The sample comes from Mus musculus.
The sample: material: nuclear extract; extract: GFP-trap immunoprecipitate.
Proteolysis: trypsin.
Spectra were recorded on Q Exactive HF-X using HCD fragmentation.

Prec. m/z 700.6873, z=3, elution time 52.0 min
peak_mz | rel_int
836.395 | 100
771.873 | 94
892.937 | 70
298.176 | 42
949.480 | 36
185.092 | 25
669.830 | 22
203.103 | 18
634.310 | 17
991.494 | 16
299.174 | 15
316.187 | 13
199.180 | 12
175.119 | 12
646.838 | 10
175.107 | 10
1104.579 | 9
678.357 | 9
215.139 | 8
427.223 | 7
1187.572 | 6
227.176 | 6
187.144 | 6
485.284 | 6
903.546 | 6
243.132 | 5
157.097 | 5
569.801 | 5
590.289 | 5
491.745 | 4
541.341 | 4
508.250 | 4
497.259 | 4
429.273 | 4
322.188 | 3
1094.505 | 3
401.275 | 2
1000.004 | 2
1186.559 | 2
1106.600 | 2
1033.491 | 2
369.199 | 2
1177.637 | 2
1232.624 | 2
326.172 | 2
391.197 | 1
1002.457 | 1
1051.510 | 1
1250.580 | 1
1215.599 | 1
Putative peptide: TTLLEGFAGVEEAREQHGR 99%
Elemental formula: C89H142N28O31; Calculated monoisotopic mass: 2099.0396 Da; Precursor error: +0.2 ppm; Cleavages seen: 12 of 18; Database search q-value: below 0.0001; Protein match: Nuclear pore complex protein Nup214 (Nup214, Q80U93); Location: 764-782; Protein's organism: Mus musculus; Order not fixed by the main ion series: G6-F7, G9-E11, A13-E15, H17-G18
What each peak is:
- 157.097: GV internal
- 175.107: a2
- 175.119: y1
- 185.092: b2-H2O
- 187.144: TL-CO internal
- 199.180: LL-CO internal
- 203.103: b2
- 215.139: TL internal
- 227.176: LL internal
- 243.132: LE internal
- 298.176: b3-H2O
- 316.187: b3
- 369.199: y3
- 401.275: a4
- 427.223: y7(2+)
- 429.273: b4
- 491.745: y8(2+)
- 497.259: y4
- 634.310: y11(2+)
- 669.830: y12(2+)
- 771.873: y14(2+)
- 836.395: y15(2+)
- 892.937: y16(2+)
- 949.480: y17(2+)
- 991.494: y18-NH3(2+)
- 1000.004: y18(2+)
- 1094.505: y9-NH3
- 1250.580: y11-NH3